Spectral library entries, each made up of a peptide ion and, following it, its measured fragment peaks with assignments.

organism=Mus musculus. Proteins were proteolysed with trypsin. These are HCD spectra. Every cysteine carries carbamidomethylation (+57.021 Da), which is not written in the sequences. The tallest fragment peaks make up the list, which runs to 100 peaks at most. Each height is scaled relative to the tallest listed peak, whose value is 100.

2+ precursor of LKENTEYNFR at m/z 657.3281
101.071 2
102.055 3 imm. E
106.124 4
110.072 4
119.160 2
120.081 4 imm. F
127.087 2
129.102 100
135.122 31
136.076 5 imm. Y
141.102 2
147.113 2
153.133 2
155.082 2
158.093 2 y1-NH3
169.097 2
173.129 2
175.119 8 y1
182.081 3
185.165 9
187.144 1
188.166 13
195.113 2
197.165 3
201.123 14
203.185 4
213.160 8
214.408 2
216.099 1
218.140 4
220.211 3
225.160 3 b2-NH3
226.118 1
229.118 35
230.196 4
231.180 2
240.134 7
242.186 11 b2
248.206 6
258.145 2
259.092 1
268.129 2
286.140 5
293.113 9
305.572 2
311.124 3
319.280 6
322.187 3 y2
327.130 2
329.264 7
330.248 3
331.243 1
342.202 2
347.275 16
353.218 2 b3-H2O
359.238 1
371.229 8 b3
379.208 2
410.192 7
419.204 2 y3-NH3
436.228 3 y3
436.755 2
441.256 1
448.322 5
458.307 2
459.291 2
476.317 8
494.328 3
495.269 2
526.741 4
535.745 1
551.810 3
591.781 2 y9-H2O^2
592.274 4 y9-NH3^2
599.293 11 y4
600.786 20 y9^2
606.271 2
639.382 2
648.821 2
728.335 8 y5
829.384 10 y6
872.501 2
902.496 1
926.399 4 y7-NH3
943.427 21 y7
956.377 2
989.534 3
1052.474 2
1054.456 6 y8-H2O
1055.449 7 y8-NH3
1072.469 47 y8
1085.419 3
1102.612 3
1200.563 2 y9
1211.539 1
Match probability: 0.99